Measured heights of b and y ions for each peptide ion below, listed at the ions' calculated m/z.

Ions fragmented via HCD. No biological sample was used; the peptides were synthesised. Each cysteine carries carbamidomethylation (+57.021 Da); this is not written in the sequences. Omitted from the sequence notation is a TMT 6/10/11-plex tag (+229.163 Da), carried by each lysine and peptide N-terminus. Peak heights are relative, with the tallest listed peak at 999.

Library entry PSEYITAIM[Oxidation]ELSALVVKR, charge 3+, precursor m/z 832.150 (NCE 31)
175.12 543 y1
543.30 369 b3
557.88 630 y8 2+
622.40 391 y9 2+
631.45 239 y3
695.92 369 y10 2+
706.36 478 b4
730.51 348 y4
752.46 239 y11 2+
819.45 586 b5
838.50 304 y13 2+
843.60 348 y5
914.63 391 y6
920.49 369 b6
976.58 652 y15 2+
991.53 999 b7
1001.67 934 y7
1104.61 760 b8
1114.75 478 y8
1160.67 608 b17 2+
1243.79 239 y9
1380.69 304 b10

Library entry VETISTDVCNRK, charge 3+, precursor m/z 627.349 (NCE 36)
266.69 10 y2 2+
323.71 30 y3 2+
329.24 120 b1
376.28 120 y1
403.73 20 y4 2+
453.26 999 y5 2+
458.28 110 b2
510.78 20 y6 2+
559.33 140 b3
561.30 20 y7 2+
604.82 50 y8 2+
646.42 10 y3
661.36 50 y9 2+
672.41 130 b4
711.88 130 y10 2+
752.89 40 b11 2+
759.45 70 b5
776.40 230 y11 2+
806.45 20 y4
860.49 30 b6
905.52 40 y5
975.52 450 b7
1020.55 20 y6
1074.59 40 b8
1121.59 20 y7
1208.63 80 y8
1321.71 20 y9
1422.76 20 y10
1551.80 10 y11

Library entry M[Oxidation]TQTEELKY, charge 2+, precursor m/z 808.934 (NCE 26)
377.21 263 b1
478.25 105 b2
539.34 210 y2
606.31 105 b3
652.42 263 y3
707.36 53 b4
718.40 999 b8 2+
781.47 263 y4
836.40 105 b5
910.51 158 y5
965.44 158 b6
1011.56 210 y6
1139.61 210 y7
1240.66 315 y8